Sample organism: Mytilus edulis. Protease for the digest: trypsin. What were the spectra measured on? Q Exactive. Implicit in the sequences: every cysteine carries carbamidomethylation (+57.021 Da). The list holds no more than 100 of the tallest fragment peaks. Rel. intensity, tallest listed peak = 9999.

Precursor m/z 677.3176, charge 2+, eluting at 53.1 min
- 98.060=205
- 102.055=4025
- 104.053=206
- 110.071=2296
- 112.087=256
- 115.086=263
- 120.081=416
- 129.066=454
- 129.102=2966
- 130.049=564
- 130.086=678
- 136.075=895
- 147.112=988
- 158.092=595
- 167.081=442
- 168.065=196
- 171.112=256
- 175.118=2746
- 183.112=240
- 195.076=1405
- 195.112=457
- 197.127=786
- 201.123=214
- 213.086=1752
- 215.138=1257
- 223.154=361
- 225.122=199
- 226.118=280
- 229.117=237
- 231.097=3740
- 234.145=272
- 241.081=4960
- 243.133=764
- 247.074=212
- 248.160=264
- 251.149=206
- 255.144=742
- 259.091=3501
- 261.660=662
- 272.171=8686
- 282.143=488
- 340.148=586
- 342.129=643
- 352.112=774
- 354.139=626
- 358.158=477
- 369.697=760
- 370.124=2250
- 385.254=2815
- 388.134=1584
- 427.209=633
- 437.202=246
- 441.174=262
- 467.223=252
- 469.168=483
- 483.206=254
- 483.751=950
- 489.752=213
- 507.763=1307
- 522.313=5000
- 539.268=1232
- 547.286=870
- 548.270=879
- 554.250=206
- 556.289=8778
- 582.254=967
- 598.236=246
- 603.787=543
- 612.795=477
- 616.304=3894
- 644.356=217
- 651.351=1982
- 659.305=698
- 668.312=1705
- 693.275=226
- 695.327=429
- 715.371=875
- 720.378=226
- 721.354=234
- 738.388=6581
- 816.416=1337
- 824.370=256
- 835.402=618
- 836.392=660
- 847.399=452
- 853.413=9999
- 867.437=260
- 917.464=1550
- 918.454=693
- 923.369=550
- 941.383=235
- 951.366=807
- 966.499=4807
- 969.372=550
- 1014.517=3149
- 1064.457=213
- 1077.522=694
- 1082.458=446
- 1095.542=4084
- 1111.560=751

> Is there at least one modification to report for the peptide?
No, there is none to report.

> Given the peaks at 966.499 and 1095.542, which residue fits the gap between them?
The peaks are 129.043 apart, matching glutamate (E) with residue mass 129.043.

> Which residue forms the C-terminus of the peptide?
Arginine (R)

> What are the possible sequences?
EEELDSEHLPR
Probability: 99%

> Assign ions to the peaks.
* 102.055 = a1
* 110.071 = immonium H
* 112.087 = immonium R-NH3
* 158.092 = y1-NH3
* 175.118 = y1
* 201.123 = int(LD-CO)
* 215.138 = int(EL-CO)
* 223.154 = int(HL-CO)
* 225.122 = int(EL-H2O)
* 229.117 = int(LD)
* 231.097 = a2
* 241.081 = b2-H2O
* 243.133 = int(EL)
* 251.149 = int(HL)
* 255.144 = y2-NH3
* 259.091 = b2
* 272.171 = y2
* 340.148 = int(ELD-H2O)
* 354.139 = int(SEH)
* 358.158 = int(ELD)
* 369.697 = y6²⁺
* 370.124 = b3-H2O
* 385.254 = y3
* 388.134 = b3
* 427.209 = y7²⁺
* 467.223 = int(SEHL)
* 469.168 = int(DSEH)
* 483.206 = b4-H2O
* 483.751 = y8²⁺
* 522.313 = y4
* 539.268 = y9-H2O²⁺
* 548.270 = y9²⁺
* 598.236 = b5-H2O
* 603.787 = y10-H2O²⁺
* 612.795 = y10²⁺
* 651.351 = y5
* 668.312 = precursor-H2O²⁺
* 720.378 = y6-H2O
* 721.354 = y6-NH3
* 738.388 = y6
* 835.402 = y7-H2O
* 836.392 = y7-NH3
* 853.413 = y7
* 941.383 = a8
* 951.366 = b8-H2O
* 966.499 = y8
* 969.372 = b8
* 1064.457 = b9-H2O
* 1077.522 = y9-H2O
* 1082.458 = b9
* 1095.542 = y9

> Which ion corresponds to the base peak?
The ion at m/z 853.413 is y7, corresponding to the last 7 residues (DSEHLPR), charge 1+.

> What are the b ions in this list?
b2, b3, b8 and b9.

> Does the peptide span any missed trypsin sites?
No missed cleavages.

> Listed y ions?
y1, y2, y3, y4, y5, y6, y7, y8, y9 and y10.